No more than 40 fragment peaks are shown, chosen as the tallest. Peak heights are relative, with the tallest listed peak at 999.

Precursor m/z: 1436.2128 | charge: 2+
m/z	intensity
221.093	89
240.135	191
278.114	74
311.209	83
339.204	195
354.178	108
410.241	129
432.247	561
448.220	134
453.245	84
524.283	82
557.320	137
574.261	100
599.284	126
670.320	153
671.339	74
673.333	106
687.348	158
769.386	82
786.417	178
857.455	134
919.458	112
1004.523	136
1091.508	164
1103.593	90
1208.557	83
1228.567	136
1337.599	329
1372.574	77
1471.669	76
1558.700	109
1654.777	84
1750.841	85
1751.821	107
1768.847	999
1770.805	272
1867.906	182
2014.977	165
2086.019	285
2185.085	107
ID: IGYNPAAVAFVPISGWHGDNMLEPSTK
Estimated confidence: 90%
Not ruled out: none close
PTMs: none | Calculated monoisotopic mass: 2870.4061 Da | Precursor error: +1.7 ppm | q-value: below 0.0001 | Neutral mass: 2870.411 Da | Order not shown by the fragments: I1-N4, P5-A7, P12-I13, G15-W16, G18-D19, N20-E23, P24-K27
Labelled peaks: {"int GY": 221.093, "int PAA": 240.135, "int YN": 278.114, "int PAAV": 339.204, "int NPAA": 354.178, "int PAAVA": 410.241, "y4": 432.247, "b4": 448.220, "b6-NH3": 599.284, "b7-NH3": 670.320, "b7": 687.348, "b8-NH3": 769.386, "b8": 786.417, "b9": 857.455, "y8": 919.458, "b10": 1004.523, "y10": 1091.508, "b11": 1103.593, "y11": 1228.567, "y13": 1471.669, "y14": 1558.700, "y16-H2O": 1750.841, "y16-NH3": 1751.821, "y16": 1768.847, "y17": 1867.906, "y18": 2014.977, "y19": 2086.019, "y20": 2185.085}

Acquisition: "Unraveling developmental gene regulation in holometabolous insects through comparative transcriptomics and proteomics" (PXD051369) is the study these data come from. Species: Bombyx mori. Sample conditions: material: whole animal; time: pupa, day 3 post-pupation; stage: pupa. For digestion, trypsin was used. Instrument = Orbitrap Exploris 480; fragmentation = HCD.